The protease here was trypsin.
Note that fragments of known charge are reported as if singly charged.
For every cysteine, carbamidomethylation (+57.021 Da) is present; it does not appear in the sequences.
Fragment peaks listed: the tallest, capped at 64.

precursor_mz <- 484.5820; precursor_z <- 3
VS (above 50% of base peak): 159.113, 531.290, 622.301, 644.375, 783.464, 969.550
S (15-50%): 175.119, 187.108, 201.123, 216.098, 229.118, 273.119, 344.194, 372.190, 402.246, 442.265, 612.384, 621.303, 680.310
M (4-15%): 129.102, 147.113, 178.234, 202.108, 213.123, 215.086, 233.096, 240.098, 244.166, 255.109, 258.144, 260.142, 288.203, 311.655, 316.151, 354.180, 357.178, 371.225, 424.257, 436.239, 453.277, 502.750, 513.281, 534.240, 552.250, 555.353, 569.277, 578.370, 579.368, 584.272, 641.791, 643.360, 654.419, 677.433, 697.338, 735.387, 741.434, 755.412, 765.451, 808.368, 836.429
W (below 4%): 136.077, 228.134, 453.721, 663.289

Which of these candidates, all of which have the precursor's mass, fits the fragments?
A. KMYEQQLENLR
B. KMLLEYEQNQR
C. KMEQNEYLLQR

A, that is, KMYEQQLENLR. Count of matched b and y ions: 9 for A, 2 for B and 3 for C.

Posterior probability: 99%
Fragment ions: {"531.290": "y4", "644.375": "y5", "402.246": "y3", "680.310": "b5", "175.119": "y1", "513.281": "y4-H2O", "755.412": "y6-NH3", "808.368": "b6", "288.203": "y2", "552.250": "b4", "534.240": "b4-H2O", "260.142": "b2", "357.178": "int(LEN)", "136.077": "imm(Y)", "663.289": "b5-NH3"}